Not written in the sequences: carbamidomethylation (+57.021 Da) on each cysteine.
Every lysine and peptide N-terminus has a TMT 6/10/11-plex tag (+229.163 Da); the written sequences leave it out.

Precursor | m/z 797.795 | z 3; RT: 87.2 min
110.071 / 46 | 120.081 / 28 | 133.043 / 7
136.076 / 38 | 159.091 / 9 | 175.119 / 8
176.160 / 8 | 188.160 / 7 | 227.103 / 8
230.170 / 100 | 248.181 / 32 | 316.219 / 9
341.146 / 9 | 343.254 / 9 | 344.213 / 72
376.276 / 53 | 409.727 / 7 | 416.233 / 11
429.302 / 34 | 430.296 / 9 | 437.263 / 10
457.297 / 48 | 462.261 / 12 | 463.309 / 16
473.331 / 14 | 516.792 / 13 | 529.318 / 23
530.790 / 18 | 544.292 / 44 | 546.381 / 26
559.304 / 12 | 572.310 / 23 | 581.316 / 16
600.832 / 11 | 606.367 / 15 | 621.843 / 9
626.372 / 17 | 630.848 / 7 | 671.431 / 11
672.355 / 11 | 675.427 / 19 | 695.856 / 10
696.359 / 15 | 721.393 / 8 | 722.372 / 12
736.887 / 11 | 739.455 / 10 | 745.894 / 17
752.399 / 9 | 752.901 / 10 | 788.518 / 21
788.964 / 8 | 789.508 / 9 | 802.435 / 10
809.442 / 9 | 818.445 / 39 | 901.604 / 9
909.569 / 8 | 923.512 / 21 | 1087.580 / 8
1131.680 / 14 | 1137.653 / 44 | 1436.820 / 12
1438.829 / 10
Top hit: LSLGAHDHTVTEILEGLK
ID confidence: very strong, 99%
Other contenders: none close
Modified residues: only the fixed ones; Formula: C101[13C]8H181N25[15N]2O32; Monoisotopic mass: 2390.3575 Da; Matched intensity: 35%; Bond coverage: 11 of 17; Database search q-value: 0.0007; Precursor neutral mass: 2390.363 Da; Termini: one end was not made by the enzyme
Peak assignments: 230.17 = intact tag | 376.28 = y1 | 110.07 = imm(H) | 546.38 = y3 | 572.31 = b9-H2O++ | 923.51 = b7 | 675.43 = y4 | 530.79 = b8++ | 745.89 = b12++ | 581.32 = b9++ | 1131.68 = y8 | 462.26 = b7++ | 736.89 = b12-H2O++ | 671.43 = b5 | 802.44 = b13++ | 621.84 = b10-H2O++ | 343.25 = b1 | 630.85 = b10++

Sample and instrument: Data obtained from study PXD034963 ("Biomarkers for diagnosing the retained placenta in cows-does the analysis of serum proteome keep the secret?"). Sample organism: Bos taurus. The study asked whether the serum proteome of dairy cows reveals biomarkers of retained placenta. Serum collected 12-24 h after calving from 9 cows with retained placenta and 6 with physiologic puerperium was compared by TMT-labelled LC-MS/MS, with each run holding five samples plus a pooled internal standard. Sample conditions: material: serum; time: 12-24 h after calving; mixed groups: retained placenta and physiologic puerperium samples plus pooled internal standard. The enzyme used for digestion was trypsin. MS used: Q Exactive.